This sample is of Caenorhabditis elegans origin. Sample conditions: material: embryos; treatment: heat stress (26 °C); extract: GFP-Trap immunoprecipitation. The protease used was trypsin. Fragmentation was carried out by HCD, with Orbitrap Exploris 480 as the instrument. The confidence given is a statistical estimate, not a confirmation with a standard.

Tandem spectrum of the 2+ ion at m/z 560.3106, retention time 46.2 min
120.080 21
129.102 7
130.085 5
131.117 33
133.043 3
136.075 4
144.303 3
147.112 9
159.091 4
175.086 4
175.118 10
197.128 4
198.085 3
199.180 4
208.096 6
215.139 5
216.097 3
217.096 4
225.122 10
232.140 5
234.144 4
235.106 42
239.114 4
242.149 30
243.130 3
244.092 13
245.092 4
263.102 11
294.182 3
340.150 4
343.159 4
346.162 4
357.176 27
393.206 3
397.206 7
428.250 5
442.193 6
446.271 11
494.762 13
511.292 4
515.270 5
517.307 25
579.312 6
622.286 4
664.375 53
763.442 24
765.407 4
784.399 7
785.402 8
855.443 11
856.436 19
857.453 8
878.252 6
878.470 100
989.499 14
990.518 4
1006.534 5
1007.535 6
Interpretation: LQDVFATLGR - 0.99
Mods: none
Formula: C50H82N14O15
Error: -1.6 ppm
Explained intensity: 59%
Protein: Dynamin-1-like protein drp-1 (drp-1, Q8WQC9)
Protein positions: 11-20
Stretches of unproven order: T7-L8
Ion assignments: 878.470 is y8, 664.375 is y6, 242.149 is b2, 357.176 is b3, 517.307 is y5, 763.442 is y7, 120.080 is Imm-F, 989.499 is y9-17, 494.762 is y9-18^2, 244.092 is internal-QD, 446.271 is y4, 225.122 is b2-17, 175.118 is y1, 1007.535 is y9 13C, 232.140 is y2, 215.139 is internal-TL, 1006.534 is y9, 343.159 is internal-QDV, 340.150 is b3-17, 197.128 is internal-TL-18, 216.097 is internal-QD-28